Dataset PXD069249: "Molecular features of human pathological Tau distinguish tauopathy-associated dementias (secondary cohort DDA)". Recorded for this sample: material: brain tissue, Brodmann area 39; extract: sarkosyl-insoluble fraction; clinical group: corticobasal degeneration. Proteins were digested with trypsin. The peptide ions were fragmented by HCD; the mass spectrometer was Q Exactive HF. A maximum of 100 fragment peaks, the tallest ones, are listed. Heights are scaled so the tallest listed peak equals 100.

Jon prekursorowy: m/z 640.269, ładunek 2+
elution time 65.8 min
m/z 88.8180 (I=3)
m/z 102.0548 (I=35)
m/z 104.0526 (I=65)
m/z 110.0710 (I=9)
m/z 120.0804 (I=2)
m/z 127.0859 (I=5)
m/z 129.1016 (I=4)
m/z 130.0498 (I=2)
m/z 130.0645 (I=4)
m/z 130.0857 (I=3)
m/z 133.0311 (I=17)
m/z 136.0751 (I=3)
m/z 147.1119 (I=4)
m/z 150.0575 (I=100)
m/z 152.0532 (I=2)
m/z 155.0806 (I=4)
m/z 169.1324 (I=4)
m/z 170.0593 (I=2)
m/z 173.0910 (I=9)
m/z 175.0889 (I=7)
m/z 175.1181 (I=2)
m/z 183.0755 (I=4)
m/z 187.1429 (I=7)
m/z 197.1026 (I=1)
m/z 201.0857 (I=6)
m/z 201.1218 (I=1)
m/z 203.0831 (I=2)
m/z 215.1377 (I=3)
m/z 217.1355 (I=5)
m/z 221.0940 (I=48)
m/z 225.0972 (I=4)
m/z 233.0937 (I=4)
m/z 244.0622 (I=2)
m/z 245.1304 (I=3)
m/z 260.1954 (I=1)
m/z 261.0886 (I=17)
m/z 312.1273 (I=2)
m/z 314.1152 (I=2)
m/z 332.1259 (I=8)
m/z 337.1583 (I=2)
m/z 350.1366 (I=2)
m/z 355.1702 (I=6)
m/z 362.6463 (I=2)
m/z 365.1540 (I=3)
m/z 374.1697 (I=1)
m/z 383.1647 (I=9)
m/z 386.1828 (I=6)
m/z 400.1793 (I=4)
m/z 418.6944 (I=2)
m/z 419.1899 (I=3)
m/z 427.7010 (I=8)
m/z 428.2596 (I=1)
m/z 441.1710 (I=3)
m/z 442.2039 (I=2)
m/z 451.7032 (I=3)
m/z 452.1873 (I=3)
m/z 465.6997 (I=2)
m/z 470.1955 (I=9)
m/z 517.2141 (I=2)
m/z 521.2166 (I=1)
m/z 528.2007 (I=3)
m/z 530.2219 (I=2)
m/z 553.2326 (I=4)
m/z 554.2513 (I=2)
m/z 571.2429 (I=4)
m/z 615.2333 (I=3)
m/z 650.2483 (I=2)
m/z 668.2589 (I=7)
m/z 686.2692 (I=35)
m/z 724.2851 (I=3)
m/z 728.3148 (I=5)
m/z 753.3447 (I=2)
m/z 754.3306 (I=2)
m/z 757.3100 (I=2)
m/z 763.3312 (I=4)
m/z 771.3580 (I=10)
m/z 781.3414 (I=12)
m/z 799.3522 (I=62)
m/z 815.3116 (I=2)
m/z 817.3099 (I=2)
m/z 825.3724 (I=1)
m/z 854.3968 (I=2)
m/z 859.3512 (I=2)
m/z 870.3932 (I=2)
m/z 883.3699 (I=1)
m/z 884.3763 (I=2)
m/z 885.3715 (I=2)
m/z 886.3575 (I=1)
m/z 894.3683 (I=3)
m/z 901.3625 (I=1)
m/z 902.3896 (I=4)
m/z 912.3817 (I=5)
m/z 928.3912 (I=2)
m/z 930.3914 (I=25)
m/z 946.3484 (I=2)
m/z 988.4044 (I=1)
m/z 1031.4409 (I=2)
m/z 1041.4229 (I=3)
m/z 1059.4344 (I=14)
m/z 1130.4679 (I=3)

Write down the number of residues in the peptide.
Peptide length = 12 residues.

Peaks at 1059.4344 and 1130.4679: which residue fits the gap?
The spacing of 71.0335 matches alanine (A), whose residue mass is 71.0371.

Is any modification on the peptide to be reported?
No, none.

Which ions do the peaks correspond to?
102.0548 imm. E | 104.0526 imm. M | 110.0710 imm. H | 150.0575 y1 | 173.0910 internal-EA-CO | 183.0755 internal-EA-H2O | 197.1026 internal-SH-CO | 201.0857 internal-EA | 203.0831 y2-H2O | 217.1355 internal-LM-CO | 221.0940 y2 | 225.0972 internal-SH | 233.0937 internal-ME-CO | 245.1304 internal-LM | 261.0886 internal-ME | 312.1273 internal-SSH | 332.1259 y3-H2O | 350.1366 y3 | 355.1702 a4 | 365.1540 b4-H2O | 374.1697 internal-LME | 383.1647 b4 | 400.1793 b8(2+) | 441.1710 internal-HSTD | 442.2039 a5 | 452.1873 b5-H2O | 465.6997 b9(2+) | 470.1955 b5 | 521.2166 b10-H2O(2+) | 530.2219 b10(2+) | 553.2326 b6-H2O | 571.2429 b6 | 668.2589 b7-H2O | 686.2692 b7 | 771.3580 a8 | 781.3414 b8-H2O | 799.3522 b8 | 912.3817 b9-H2O | 930.3914 b9 | 1031.4409 a10 | 1041.4229 b10-H2O | 1059.4344 b10 | 1130.4679 b11

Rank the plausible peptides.
ASSHSTDLMEAM, probability 0.99